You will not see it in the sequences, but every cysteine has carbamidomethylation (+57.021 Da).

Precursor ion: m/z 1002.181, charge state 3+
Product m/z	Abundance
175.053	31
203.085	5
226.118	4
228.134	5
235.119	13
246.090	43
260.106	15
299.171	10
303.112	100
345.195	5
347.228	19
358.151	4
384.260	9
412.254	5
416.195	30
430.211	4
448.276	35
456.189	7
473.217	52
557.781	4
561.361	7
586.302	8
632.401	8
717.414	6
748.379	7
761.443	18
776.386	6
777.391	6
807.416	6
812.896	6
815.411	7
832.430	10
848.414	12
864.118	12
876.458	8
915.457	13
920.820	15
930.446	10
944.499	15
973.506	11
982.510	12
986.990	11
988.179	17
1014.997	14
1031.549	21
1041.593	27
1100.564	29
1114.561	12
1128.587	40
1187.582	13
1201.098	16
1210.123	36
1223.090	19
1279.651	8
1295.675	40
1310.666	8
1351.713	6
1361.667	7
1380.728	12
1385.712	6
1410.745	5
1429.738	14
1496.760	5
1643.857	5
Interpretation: [Carbamyl]-MAGLGLYGHYVRPHVGTYLDEAITSIK [fairly confident, 90%]
Share of listed intensity explained: 53% | Cleavages seen: 16 of 26
What each peak is: 347.228: y3, 448.276: y4, 561.361: y5, 632.401: y6, 761.443: y7, 876.458: y8, 1310.666: y12, 1643.857: y15, 1031.549: y18++, 1128.587: y20++, 1210.123: y21++, 1351.713: y24++, 175.053: b1, 246.090: b2, 303.112: b3, 416.195: b4, 473.217: b5, 586.302: b6, 1361.667: b12, 228.134: int. GLG, 235.119: int. PH, 299.171: int. AGLG, 358.151: int. YGH

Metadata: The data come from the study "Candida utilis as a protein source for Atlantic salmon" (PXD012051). The sample comes from Salmo salar. The sample: material: blood plasma. Proteins were cut into peptides with trypsin. Which instrument? Q Exactive.